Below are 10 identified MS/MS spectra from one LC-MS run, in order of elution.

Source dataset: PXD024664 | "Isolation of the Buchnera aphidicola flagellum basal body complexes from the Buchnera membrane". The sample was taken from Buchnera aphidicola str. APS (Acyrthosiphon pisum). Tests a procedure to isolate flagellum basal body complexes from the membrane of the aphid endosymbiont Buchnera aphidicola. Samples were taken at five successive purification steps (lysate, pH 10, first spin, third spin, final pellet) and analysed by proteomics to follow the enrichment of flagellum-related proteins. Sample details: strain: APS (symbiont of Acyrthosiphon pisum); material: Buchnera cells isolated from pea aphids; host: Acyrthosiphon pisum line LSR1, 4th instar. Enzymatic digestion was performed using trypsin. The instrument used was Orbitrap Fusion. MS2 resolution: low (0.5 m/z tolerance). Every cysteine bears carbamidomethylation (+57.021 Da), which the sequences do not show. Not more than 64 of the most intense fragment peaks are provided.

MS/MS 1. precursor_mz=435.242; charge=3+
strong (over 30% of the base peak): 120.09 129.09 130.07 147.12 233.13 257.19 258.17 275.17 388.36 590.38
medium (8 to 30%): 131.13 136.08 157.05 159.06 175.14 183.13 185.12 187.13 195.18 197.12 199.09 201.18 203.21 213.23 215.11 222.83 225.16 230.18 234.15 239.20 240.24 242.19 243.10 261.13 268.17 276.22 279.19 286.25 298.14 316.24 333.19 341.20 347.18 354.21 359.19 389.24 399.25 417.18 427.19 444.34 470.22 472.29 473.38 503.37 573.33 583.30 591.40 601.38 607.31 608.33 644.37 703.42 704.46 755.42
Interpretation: TKELELSDIQK (very strong, 99%)
Fragment assignments: 129.09 is y1-H2O; 147.12 is y1; 230.18 is b2; 257.19 is y2-H2O; 258.17 is y2-NH3; 275.17 is y2; 341.20 is b3-H2O; 359.19 is b3; 388.36 is y3; 389.24 is y3 isotope; 444.34 is a4; 472.29 is b4; 503.37 is y4; 583.30 is b5-H2O; 590.38 is y5; 591.40 is y5 isotope; 601.38 is b5; 703.42 is y6

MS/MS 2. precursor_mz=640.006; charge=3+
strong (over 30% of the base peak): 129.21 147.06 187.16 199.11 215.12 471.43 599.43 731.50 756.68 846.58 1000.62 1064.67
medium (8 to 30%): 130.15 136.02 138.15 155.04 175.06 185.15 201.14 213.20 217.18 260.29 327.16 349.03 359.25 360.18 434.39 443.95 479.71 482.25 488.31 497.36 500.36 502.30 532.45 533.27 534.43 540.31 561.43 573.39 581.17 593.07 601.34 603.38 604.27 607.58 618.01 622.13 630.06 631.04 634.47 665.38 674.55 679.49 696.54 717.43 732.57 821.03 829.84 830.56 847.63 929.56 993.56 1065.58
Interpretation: RGLGSKPFDNEGVATEIK (very strong, 99%)
Fragment assignments: 129.21 is a1 or y1-H2O; 147.06 is y1; 260.29 is y2; 327.16 is b3; 349.03 is b7++; 471.43 is b5; 479.71 is b9++; 561.43 is y5; 599.43 is b6; 601.34 is b11++; 630.06 is b12++; 634.47 is prec-H2O+++; 679.49 is b13++ or b7-NH3; 696.54 is b7; 717.43 is y7; 756.68 is b15-H2O++; 829.84 is b16++; 846.58 is y8; 847.63 is y8 isotope

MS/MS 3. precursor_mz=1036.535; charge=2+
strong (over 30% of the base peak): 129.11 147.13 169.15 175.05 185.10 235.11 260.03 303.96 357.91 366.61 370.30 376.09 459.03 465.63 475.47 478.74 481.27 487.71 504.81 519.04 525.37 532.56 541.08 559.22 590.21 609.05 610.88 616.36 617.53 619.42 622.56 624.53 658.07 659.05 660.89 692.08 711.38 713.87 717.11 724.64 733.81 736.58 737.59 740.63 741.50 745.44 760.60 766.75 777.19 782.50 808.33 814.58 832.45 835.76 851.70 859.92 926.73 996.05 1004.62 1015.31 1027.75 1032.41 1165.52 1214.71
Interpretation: LGSCVVSNGNM[Oxidation]SIIVHQIK (strong, 90%)
Fragment assignments: 129.11 is y1-H2O; 147.13 is y1; 260.03 is y2; 370.30 is y3-H2O; 525.37 is y4; 616.36 is b6; 624.53 is y5; 737.59 is y6; 1027.75 is prec-H2O++

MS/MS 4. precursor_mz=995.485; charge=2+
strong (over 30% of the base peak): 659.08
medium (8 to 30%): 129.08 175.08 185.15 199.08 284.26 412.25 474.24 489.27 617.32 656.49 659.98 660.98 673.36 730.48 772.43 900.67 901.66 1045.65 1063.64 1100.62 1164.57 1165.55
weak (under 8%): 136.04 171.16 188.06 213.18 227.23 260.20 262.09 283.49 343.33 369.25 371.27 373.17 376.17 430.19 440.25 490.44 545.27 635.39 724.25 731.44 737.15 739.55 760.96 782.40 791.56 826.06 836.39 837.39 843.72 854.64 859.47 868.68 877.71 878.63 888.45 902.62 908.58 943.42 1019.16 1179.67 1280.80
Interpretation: IAVLSGDGIGPEVM[Oxidation]QEACK (strong, 90%)
Fragment assignments: 129.08 is y1-H2O; 185.15 is b2; 284.26 is b3; 369.25 is a4; 489.27 is y4-H2O; 617.32 is y5-H2O; 635.39 is y5; 656.49 is b7; 659.08 is y12-H2O++; 782.40 is y6; 1164.57 is y10; 1165.55 is y10 isotope

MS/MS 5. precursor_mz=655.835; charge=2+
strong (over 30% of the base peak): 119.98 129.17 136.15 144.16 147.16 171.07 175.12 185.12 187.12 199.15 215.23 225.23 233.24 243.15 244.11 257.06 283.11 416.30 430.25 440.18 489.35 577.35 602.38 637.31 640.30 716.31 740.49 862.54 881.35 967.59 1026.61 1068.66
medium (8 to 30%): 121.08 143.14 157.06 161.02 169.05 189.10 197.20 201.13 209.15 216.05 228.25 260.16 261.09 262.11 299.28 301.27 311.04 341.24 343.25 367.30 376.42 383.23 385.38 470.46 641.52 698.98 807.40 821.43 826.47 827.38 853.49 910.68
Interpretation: ELTGGIYFGEPK (very strong, 99%)
Fragment assignments: 119.98 is imm F; 129.17 is y1-H2O; 136.15 is imm Y; 147.16 is y1; 215.23 is a2; 225.23 is b2-H2O; 243.15 is b2; 244.11 is y2; 383.23 is b4-H2O; 430.25 is y4; 440.18 is b5-H2O; 577.35 is y5; 740.49 is y6; 853.49 is y7; 881.35 is b8; 910.68 is y8; 967.59 is y9; 1068.66 is y10

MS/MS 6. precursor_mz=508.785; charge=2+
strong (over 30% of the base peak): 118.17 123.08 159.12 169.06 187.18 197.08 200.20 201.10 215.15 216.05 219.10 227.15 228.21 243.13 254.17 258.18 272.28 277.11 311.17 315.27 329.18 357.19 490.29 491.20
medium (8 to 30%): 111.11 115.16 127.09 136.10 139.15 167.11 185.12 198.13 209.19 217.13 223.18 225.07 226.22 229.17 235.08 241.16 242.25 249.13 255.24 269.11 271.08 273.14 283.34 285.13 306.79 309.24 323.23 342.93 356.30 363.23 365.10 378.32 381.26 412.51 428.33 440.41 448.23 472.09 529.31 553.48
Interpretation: LENLTIGGTV (strong, 90%)
Fragment assignments: 118.17 is y1; 215.15 is a2; 219.10 is y2; 225.07 is b2-H2O; 243.13 is b2; 329.18 is a3; 357.19 is b3

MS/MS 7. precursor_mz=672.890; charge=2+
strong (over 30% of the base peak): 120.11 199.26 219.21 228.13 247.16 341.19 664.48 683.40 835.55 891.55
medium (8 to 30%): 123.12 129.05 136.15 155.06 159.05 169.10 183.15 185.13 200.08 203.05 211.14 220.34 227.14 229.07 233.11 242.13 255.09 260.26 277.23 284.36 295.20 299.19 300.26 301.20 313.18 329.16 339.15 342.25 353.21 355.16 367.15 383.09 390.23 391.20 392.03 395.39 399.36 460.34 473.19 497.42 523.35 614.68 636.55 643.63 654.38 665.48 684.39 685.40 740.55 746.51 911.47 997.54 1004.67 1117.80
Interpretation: INIINLSTSEKI (strong, 90%)
Fragment assignments: 211.14 is b2-NH3; 228.13 is b2; 260.26 is y2; 313.18 is a3; 341.19 is b3; 891.55 is y8; 1004.67 is y9; 1117.80 is y10

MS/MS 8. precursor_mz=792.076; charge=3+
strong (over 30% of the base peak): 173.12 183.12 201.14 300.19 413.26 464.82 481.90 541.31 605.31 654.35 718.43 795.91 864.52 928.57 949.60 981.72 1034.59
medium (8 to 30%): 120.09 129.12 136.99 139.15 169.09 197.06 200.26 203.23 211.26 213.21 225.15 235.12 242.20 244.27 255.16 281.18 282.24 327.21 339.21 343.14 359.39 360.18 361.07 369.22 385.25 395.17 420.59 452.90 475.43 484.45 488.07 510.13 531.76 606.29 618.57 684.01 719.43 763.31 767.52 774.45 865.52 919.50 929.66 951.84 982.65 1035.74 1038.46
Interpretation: EAVLPFDKFQGVDPILGPEM[Oxidation]R (strong, 90%)
Fragment assignments: 120.09 is imm F; 173.12 is a2; 183.12 is b2-H2O; 201.14 is b2; 282.24 is b3-H2O; 300.19 is b3; 385.25 is a4; 413.26 is b4; 464.82 is y8++; 605.31 is y5; 606.29 is y5 isotope; 718.43 is y6; 719.43 is y6 isotope; 928.57 is y8; 929.66 is y8 isotope; 981.72 is y17++

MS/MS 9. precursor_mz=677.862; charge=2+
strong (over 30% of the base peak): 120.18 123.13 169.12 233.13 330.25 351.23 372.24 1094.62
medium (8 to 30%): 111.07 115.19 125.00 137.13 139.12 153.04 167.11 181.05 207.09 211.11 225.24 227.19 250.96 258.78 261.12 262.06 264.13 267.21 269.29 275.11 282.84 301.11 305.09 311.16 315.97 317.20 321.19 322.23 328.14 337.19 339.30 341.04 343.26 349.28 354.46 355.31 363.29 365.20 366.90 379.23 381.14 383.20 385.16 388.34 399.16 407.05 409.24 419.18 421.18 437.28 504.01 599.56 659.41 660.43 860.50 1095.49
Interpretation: FISFFNLNPQK (very strong, 99%)
Fragment assignments: 233.13 is a2; 261.12 is b2; 275.11 is y2; 330.25 is b3-H2O; 372.24 is y3; 860.50 is y7; 1094.62 is y9; 1095.49 is y9 isotope

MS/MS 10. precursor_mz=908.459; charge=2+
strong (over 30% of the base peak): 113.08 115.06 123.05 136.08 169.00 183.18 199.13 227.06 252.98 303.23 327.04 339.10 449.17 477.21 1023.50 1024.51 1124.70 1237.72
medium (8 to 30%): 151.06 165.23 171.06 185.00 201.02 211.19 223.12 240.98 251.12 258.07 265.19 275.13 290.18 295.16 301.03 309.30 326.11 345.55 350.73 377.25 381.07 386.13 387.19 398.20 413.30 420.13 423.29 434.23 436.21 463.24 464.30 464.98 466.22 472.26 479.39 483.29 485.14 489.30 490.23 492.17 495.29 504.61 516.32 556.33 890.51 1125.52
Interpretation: YSGASLLTPNLFEFEK (strong, 90%)
Fragment assignments: 223.12 is a2; 251.12 is b2; 290.18 is b3-H2O; 423.29 is y3; 466.22 is b5; 890.51 is b9; 1023.50 is y8; 1024.51 is y8 isotope; 1124.70 is y9; 1125.52 is y9 isotope; 1237.72 is y10